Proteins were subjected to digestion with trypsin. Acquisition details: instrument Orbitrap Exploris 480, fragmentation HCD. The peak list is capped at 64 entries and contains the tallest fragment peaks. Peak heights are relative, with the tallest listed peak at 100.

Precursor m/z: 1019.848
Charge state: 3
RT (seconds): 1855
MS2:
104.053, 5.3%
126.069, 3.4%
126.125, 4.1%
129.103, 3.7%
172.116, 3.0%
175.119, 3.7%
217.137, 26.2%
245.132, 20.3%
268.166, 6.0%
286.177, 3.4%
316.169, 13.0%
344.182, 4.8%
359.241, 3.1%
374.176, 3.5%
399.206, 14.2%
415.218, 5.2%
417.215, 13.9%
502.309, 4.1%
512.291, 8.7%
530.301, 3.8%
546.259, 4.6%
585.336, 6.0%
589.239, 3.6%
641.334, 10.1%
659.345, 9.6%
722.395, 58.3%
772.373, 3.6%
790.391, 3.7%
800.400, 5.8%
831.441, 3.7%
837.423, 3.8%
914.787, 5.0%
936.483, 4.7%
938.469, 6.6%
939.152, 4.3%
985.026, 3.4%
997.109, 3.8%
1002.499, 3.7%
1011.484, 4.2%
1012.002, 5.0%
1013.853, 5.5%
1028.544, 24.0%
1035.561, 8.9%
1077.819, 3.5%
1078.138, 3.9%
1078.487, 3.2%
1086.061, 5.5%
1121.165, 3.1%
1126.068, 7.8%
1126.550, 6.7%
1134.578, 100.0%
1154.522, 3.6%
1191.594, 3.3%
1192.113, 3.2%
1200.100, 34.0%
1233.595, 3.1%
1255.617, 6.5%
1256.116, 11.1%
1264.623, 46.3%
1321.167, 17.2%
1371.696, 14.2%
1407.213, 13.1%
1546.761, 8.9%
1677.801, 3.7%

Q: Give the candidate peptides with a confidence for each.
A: MLATLEMPDSGHIRLNGADVVDHPELAR
Confidence in the match: 99%

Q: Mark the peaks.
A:
mz,ion
104.053,imm M
175.119,y(1)+
217.137,a(2)+
245.132,b(2)+
268.166,int(LAT-H2O)
286.177,int(LAT)
316.169,b(3)+
344.182,int(TLE)
359.241,y(3)+
374.176,int(LEM)
399.206,b(4)-H2O+
415.218,int(ATLE)
417.215,b(4)+
502.309,a(5)+
512.291,b(5)-H2O+
530.301,b(5)+
585.336,y(5)+
641.334,b(6)-H2O+
659.345,b(6)+
722.395,y(6)+
772.373,b(7)-H2O+
790.391,b(7)+
831.441,y(15)++
837.423,y(7)+
936.483,y(8)+
938.469,y(26)+++
985.026,y(18)++
1012.002,b(19)++
1013.853,precursor-H2O+++
1028.544,y(19)++
1035.561,y(9)+
1086.061,y(20)++
1126.068,y(21)-NH3++
1134.578,y(21)++
1191.594,y(22)-NH3++
1200.100,y(22)++
1255.617,y(23)-H2O++
1256.116,y(23)-NH3++
1264.623,y(23)++
1321.167,y(24)++
1371.696,y(25)++
1407.213,y(26)++